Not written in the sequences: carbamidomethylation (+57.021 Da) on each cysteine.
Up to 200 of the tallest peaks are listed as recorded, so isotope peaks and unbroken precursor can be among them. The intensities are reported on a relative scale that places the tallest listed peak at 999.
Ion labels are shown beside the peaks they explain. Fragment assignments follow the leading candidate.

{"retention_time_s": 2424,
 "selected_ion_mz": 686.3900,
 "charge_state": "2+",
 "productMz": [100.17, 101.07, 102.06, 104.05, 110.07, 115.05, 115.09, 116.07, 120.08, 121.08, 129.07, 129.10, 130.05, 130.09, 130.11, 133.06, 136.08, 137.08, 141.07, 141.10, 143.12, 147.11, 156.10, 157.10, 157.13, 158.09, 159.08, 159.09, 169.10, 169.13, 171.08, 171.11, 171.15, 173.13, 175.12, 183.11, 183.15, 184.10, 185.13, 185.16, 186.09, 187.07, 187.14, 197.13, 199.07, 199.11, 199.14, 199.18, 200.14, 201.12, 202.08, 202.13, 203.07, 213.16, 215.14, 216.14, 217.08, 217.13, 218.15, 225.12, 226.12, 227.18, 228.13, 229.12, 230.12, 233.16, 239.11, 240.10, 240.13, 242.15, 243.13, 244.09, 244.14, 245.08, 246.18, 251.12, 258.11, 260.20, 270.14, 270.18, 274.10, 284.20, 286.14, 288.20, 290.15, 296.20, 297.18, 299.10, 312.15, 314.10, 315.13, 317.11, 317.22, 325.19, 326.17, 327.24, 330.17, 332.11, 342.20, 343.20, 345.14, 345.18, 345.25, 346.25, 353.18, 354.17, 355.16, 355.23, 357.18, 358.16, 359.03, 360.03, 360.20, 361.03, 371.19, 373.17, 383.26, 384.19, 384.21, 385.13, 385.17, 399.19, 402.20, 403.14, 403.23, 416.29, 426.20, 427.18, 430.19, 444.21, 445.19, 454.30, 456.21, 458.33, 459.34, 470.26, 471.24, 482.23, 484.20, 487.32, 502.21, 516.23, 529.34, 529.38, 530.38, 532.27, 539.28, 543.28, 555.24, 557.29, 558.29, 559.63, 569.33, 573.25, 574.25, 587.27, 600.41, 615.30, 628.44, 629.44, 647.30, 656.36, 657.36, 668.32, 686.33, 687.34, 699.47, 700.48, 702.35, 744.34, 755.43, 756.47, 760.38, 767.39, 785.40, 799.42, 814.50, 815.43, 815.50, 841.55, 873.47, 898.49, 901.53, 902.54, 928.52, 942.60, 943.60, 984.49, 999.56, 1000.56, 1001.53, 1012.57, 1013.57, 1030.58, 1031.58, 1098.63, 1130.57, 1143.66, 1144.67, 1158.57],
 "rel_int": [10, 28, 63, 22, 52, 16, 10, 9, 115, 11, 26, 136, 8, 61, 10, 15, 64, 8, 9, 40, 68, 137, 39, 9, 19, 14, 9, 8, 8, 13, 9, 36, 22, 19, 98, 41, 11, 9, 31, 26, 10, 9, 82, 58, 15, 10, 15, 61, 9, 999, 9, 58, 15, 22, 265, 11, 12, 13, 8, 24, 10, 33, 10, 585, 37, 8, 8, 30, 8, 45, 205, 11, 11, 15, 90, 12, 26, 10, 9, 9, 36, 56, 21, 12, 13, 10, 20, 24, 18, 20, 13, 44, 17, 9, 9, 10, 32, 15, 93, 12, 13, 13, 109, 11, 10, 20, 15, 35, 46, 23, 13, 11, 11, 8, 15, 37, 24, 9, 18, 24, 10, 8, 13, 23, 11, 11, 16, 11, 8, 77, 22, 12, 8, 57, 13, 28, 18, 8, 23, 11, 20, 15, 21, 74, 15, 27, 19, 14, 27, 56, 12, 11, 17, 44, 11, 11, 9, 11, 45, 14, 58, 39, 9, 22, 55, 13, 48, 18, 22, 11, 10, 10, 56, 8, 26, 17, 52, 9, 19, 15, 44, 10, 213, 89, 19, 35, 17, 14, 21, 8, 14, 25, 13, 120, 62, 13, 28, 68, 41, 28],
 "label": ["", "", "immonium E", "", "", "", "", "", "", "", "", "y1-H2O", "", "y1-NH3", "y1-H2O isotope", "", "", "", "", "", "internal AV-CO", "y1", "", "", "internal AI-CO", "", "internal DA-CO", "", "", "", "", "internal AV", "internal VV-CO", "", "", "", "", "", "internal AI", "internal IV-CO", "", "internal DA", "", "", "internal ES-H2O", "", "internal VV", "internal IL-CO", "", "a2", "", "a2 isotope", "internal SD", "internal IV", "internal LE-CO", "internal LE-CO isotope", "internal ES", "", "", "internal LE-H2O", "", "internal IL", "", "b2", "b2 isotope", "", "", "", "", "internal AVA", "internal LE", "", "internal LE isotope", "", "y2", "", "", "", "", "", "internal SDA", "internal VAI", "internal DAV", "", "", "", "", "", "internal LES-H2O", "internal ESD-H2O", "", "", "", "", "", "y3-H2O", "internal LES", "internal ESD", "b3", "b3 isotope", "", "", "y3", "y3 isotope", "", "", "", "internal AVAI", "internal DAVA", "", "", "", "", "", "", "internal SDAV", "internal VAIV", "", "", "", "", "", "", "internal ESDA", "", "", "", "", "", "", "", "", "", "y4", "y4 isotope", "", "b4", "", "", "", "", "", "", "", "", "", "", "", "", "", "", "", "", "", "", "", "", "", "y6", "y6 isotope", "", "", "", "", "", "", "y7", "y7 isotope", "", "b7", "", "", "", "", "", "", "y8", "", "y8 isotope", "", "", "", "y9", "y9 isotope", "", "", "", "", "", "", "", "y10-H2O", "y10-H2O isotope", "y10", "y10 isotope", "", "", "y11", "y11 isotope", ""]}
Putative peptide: DILESDAVAIVVK
Assignment confidence: 0.99
Elemental formula: C61H106N14O21 | Precursor mass error: -0.2 ppm | Share of listed intensity explained: 63% | Backbone bonds with an ion: 10 of 12 | Protein: Small GTP-binding protein (Cthe_0042, A3DBF4) | Protein positions: 209-221 | Species: Acetivibrio thermocellus | Order taken from the database: D1-I2, V8-A9

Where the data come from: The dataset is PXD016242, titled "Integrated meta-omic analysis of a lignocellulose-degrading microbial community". Cells separated from substrate by centrifugation, bead-beating lysis, SDS-PAGE with each lane cut into 16 slices, in-gel trypsin digestion, C18 desalting; nanoLC-MS/MS on Q Exactive, 90 min gradient, data-dependent top-10, label-free quantification. Conditions of this sample: organism: SEM1b microbial consortium (Ruminiclostridium thermocellum, Coprothermobacter proteolyticus, Methanothermobacter thermautotrophicus and others); material: cells from culture; medium: spruce cellulose medium; time: 13 h. The proteins had been digested by trypsin. Which instrument and fragmentation? Q Exactive and HCD.